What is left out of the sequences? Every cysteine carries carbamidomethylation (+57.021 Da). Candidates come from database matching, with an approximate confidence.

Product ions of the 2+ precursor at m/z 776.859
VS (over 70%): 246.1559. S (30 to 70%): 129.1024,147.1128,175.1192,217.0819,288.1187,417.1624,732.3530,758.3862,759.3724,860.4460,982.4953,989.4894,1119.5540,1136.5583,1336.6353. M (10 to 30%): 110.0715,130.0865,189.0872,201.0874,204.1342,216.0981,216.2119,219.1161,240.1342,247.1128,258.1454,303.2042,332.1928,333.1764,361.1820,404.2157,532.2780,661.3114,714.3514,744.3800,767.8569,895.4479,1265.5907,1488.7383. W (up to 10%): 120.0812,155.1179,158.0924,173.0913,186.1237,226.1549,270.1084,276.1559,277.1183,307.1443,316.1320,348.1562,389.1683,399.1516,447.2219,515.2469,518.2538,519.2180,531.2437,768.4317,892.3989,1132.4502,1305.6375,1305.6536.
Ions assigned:
ion	m/z
Imm-F	120.0812
y1-H2O	129.1024
y1-NH3	130.0865
y1	147.1128
internal-EA-CO	173.0913
a2	189.0872
internal-EA	201.0874
b2	217.0819
y2-H2O	258.1454
b3-H2O	270.1084
y2	276.1559
internal-EF	277.1183
b3	288.1187
y3	333.1764
internal-AEF	348.1562
a4	389.1683
b4-H2O	399.1516
y4	404.2157
b4	417.1624
y5-NH3	515.2469
y5	532.2780
y6	661.3114
y7	732.3530
precursor-H2O(2+)	767.8569
y8	860.4460
b8	892.3989
y9	989.4894
y10	1136.5583
y11	1265.5907
y12	1336.6353
Possible identities:
- SEAEFEKAEQAGEK: very strong
PTMs: none
Monoisotopic mass: 1551.7053 Da
Intensity explained: 55%
Backbone bonds with an ion: 12 of 13
Source protein: aspartate--tRNA ligase (LOC100836819, I1IUM8)
Location: 214-227
Protein's organism: Brachypodium distachyon
Neutral mass: 1551.703 Da

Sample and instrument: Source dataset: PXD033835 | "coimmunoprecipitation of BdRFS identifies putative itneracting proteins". The specimen is from Brachypodium distachyon. Sample conditions: material: leaf; health: healthy; extract: co-immunoprecipitation eluate, in-gel trypsin digest. Protein cleavage by trypsin. The peptides were measured on Q Exactive HF. These are deconvoluted peaks, so an ion of higher charge, the precursor included, can appear at its 1+ m/z.